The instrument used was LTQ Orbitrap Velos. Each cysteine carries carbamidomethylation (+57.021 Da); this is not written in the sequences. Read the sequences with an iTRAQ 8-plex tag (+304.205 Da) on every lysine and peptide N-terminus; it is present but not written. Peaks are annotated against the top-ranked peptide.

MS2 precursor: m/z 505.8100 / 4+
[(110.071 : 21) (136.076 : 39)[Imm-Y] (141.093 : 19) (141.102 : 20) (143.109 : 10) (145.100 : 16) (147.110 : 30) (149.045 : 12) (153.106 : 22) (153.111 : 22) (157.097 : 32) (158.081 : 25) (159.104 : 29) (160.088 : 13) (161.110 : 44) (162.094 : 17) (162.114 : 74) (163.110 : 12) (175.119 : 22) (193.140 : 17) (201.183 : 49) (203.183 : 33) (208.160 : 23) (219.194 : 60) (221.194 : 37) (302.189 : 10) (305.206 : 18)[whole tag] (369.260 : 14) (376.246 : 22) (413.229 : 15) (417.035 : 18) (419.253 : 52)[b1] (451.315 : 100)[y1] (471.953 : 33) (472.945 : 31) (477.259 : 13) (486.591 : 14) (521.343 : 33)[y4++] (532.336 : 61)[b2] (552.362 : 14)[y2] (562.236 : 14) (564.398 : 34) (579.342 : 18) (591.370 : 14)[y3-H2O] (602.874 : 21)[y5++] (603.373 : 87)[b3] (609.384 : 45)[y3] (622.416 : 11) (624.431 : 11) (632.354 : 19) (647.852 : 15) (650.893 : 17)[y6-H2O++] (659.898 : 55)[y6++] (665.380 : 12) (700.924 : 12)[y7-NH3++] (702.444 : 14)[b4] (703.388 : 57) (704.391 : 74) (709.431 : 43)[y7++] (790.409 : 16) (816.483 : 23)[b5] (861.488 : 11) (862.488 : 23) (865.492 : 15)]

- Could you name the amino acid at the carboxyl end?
  Lysine (K)

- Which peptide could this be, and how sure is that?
  NLAVNYKGTK, probability 0.99

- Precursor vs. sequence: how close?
  Theoretical m/z 505.8134; mass error -6.7 ppm.